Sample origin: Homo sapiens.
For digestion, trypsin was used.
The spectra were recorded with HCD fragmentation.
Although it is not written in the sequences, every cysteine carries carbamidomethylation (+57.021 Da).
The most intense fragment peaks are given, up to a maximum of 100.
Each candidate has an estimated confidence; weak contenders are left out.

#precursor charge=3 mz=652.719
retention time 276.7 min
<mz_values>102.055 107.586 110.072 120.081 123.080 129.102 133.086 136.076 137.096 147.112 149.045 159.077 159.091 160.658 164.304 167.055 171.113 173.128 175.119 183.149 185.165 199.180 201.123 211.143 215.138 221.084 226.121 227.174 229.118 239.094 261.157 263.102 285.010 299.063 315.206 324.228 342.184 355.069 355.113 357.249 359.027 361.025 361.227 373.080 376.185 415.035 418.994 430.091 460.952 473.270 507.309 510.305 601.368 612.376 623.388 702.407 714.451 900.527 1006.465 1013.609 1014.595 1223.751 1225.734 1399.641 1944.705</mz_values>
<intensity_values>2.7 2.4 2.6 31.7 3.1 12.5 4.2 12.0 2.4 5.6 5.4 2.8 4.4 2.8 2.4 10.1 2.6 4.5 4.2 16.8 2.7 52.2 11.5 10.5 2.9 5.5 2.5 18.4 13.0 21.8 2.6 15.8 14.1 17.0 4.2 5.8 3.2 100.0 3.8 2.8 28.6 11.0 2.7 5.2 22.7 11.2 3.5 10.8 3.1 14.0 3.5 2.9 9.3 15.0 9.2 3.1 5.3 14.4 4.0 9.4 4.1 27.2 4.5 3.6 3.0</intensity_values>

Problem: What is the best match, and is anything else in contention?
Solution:
1. LLFDLMPIIWIKPTQK, probability 99%

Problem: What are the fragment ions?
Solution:
ion	m/z
a2	199.180
immonium F	120.081
y10	1223.751
int(LFD)	376.185
b2	227.174
y10^2+	612.376
y7	900.527
y4	473.270
y1-H2O	129.102
y8	1013.609
y5	601.368
int(PIIWI)	623.388
int(PII)	324.228
y1	147.112
y6	714.451
immonium W	159.091
y8^2+	507.309
int(LMP)	342.184
int(PIIW)	510.305

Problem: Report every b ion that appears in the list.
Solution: b2.